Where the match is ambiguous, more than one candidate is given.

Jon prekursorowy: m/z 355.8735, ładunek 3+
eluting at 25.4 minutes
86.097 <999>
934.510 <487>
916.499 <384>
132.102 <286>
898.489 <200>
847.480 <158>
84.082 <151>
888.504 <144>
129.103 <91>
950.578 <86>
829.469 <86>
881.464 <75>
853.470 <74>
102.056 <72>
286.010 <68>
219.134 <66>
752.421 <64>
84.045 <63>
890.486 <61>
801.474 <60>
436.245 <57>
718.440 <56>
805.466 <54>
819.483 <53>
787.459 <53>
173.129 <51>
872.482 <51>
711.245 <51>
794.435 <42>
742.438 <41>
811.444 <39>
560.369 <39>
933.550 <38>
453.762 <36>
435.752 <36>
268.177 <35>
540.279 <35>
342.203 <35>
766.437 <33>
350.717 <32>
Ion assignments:
E-H2O immonium 84.045
K-NH3 immonium 84.082
L/I immonium 86.097
E immonium 102.056
y1 132.102
y2 219.134
b2-NH3 268.177
b6-H2O++ 350.717
b4 560.369
b6 718.440
a7 819.483
b7-H2O 829.469
b7 847.480
b8-H2O 916.499
b8 934.510
Suggested sequence: KRFKGTESI 99%
Modified residues: none | Intensity explained: 65% | Backbone bonds with an ion: 4 of 8 | Protein: Peptidyl-prolyl cis-trans isomerase FKBP3 (FKBP3, Q00688) | Protein positions: 70-78 | Residues the ladder does not order: K1-K4, G5-T6

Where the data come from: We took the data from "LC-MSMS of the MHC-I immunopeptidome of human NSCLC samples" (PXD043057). The sample was taken from Homo sapiens. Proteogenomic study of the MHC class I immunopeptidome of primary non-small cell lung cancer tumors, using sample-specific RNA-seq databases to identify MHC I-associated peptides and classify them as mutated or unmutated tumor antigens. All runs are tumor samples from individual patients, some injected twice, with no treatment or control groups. The workflow contained no protease digestion step. Measurements were performed with orbitrap as the instrument.